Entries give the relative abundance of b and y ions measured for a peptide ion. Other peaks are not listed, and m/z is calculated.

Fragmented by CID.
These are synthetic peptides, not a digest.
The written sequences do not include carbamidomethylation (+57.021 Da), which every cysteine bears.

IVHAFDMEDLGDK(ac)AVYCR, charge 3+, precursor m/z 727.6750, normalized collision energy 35
1343.594,2 <b12>; 1228.567,2 <b11>; 1171.545,13 <b10>; 1058.461,7 <b9>; 1010.472,11 <y8>; 1003.953,29 <b17^2+>
984.933,2 <y16^2+>; 953.451,5 <y7>; 943.434,3 <b8>; 923.938,35 <b16^2+>; 842.406,100 <b15^2+>; 838.424,5 <y6>
814.392,2 <b7>; 807.350,1 <y13^2+>; 792.872,21 <b14^2+>; 757.353,14 <b13^2+>; 749.837,2 <y12^2+>; 684.317,4 <y11^2+>
683.351,4 <b6>; 672.300,6 <b12^2+>; 668.318,31 <y5>; 619.795,2 <y10^2+>; 614.787,4 <b11^2+>; 597.281,31 <y4>
586.276,6 <b10^2+>; 568.324,1 <b5>; 562.282,5 <y9^2+>; 529.734,4 <b9^2+>; 505.740,6 <y8^2+>; 498.213,83 <y3>
477.229,3 <y7^2+>; 472.221,1 <b8^2+>; 421.256,1 <b4>; 419.716,2 <y6^2+>; 335.150,15 <y2>

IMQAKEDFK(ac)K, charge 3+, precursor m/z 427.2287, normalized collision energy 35
583.797,63 <y9^2+>; 518.277,100 <y8^2+>; 464.287,2 <y3>; 454.248,14 <y7^2+>; 418.729,1 <y6^2+>; 408.700,2 <b7^2+>
373.190,3 <b3>; 245.132,12 <b2>

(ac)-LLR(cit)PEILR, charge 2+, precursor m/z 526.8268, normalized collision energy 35
897.552,1 <y7>; 878.535,2 <b7>; 784.468,10 <y6>; 765.451,5 <b6>; 627.382,100 <y5>; 449.279,70 <y7^2+>
439.771,5 <b7^2+>; 426.271,29 <b3>; 392.737,21 <y6^2+>; 383.229,9 <b6^2+>; 288.203,4 <y2>; 269.186,25 <b2>
265.668,4 <y4^2+>; 262.166,2 <b4^2+>; 175.119,5 <y1>